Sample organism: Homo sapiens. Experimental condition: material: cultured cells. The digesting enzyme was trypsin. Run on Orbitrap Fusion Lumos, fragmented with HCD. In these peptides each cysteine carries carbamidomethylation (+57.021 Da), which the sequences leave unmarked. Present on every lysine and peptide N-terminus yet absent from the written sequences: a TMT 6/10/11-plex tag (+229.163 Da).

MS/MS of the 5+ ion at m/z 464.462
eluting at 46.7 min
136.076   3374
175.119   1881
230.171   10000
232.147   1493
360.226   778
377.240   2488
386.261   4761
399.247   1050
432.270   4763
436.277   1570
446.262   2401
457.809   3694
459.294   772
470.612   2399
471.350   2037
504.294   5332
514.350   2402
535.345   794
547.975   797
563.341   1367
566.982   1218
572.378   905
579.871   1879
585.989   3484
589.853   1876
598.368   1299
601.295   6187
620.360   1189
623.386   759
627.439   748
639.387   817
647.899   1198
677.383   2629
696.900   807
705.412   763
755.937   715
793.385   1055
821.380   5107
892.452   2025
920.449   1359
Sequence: FSVGGMTDVAEIKGHRR
Conf.: secure, 99%
Elemental formula: C95[13C]8H170N28[15N]2O28S
Protein: Lon protease homolog, mitochondrial (LONP1, P36776)
Location: 547-563
Protein's organism: Homo sapiens
What each peak is: 175.119 y1, 230.171 cleaved tag, 377.240 b1, 399.247 y8³⁺, 432.270 y9³⁺, 436.277 a2, 446.262 b2-H2O, 470.612 y10³⁺, 471.350 int. IK, 504.294 y11³⁺, 535.345 a3, 547.975 y12³⁺, 563.341 b3, 566.982 y13³⁺, 585.989 y14³⁺, 589.853 y8-NH3²⁺, 598.368 y8²⁺, 620.360 b4, 639.387 y9-NH3²⁺, 647.899 y9²⁺, 677.383 b5, 696.900 y10-NH3²⁺, 705.412 y10²⁺, 755.937 y11²⁺